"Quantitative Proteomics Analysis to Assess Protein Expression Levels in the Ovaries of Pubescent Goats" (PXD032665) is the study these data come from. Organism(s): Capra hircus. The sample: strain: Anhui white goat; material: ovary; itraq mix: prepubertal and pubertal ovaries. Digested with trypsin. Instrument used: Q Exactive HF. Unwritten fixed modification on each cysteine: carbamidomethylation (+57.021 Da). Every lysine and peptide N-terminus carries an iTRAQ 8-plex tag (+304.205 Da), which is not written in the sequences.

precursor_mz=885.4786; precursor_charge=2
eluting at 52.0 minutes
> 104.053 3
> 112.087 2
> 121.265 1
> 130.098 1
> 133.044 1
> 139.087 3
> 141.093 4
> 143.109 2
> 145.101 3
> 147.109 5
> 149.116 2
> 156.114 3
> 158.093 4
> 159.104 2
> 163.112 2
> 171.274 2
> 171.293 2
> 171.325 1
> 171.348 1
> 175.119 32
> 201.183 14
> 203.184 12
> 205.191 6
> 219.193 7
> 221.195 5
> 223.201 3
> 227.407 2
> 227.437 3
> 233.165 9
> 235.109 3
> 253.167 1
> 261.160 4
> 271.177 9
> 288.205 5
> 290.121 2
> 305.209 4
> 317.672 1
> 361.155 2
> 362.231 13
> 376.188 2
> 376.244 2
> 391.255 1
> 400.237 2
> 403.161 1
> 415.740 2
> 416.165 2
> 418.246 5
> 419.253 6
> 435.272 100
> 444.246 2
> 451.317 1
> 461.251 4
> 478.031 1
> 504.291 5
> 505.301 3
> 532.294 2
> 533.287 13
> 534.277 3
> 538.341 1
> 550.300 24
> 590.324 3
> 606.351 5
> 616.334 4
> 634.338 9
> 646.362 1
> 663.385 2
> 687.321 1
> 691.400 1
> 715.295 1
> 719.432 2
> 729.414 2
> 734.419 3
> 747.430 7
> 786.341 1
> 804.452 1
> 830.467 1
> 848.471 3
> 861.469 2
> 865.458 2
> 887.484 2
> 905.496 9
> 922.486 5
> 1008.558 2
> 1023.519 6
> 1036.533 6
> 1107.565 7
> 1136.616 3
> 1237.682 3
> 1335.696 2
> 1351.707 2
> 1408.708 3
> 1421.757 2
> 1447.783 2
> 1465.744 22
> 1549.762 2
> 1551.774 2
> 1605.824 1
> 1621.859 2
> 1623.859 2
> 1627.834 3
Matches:
- GGNTLTGMALN[Deamidated]FIR (confidence 99%)
PTMs: deamidation on N11; Elemental formula: C70[13C]7H128N21[15N]O23S; Calculated mass: 1768.9449 Da; Explained intensity: 67%; Backbone bonds with an ion: 13 of 13; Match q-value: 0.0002; Stretches of unproven order: none
What each peak is:
104.053 imm. M
112.087 imm. R-17
158.093 y1-17
175.119 y1
233.165 int(FI-28)
261.160 int(FI)
271.177 y2-17
288.205 y2
361.155 int(TGMA)
362.231 b1
376.188 int(LN[Deamidated]F)
391.255 a2
418.246 y3-17
419.253 b2
435.272 y3
505.301 a3
550.300 y4
606.351 a4
616.334 b4-18
634.338 b4
646.362 y5-17
663.385 y5
719.432 a5
729.414 b5-18
734.419 y6
747.430 b5
830.467 b6-18
848.471 b6
865.458 y7
887.484 b7-18
905.496 b7
922.486 y8
1023.519 y9
1036.533 b8
1107.565 b9
1136.616 y10
1237.682 y11
1335.696 b11
1351.707 y12
1408.708 y13
1465.744 b12-17